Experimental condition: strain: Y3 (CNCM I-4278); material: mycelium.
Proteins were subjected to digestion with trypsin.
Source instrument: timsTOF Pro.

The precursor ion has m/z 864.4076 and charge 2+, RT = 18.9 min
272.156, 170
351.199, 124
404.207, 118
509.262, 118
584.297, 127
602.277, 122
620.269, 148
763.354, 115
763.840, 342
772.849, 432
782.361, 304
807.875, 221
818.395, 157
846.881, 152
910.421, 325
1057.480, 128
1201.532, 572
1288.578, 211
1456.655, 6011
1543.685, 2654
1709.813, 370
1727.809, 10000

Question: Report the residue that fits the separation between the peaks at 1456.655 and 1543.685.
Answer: That is a gap of 87.030, so it matches serine (S) (residue mass 87.032).

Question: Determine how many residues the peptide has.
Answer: The peptide is 17 residues long.

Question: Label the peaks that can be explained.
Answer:
| m/z | ion |
|---|---|
| 404.207 | y4 |
| 782.361 | y7 +YQS |
| 910.421 | y8 +Q |
| 1057.480 | y9 +F |
| 1201.532 | y11 +GS |
| 1288.578 | y12 +S |
| 1456.655 | y14 +PA |
| 1543.685 | y15 +S |
| 807.875 | y16(2+) +A |
| 272.156 | b3 +LAS |
| 584.297 | b7 |
| 818.395 | b9 +SF |
| 602.277 | y6-NH3 |
| 763.354 | y15-H2O(2+) |
| 763.840 | y15-NH3(2+) |
| 351.199 | b4-H2O |
| 509.262 | b6-H2O |
| 1727.809 | precursor |

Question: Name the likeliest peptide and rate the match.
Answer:
  LASPASGSFQYQSGEAK (prob. 99%)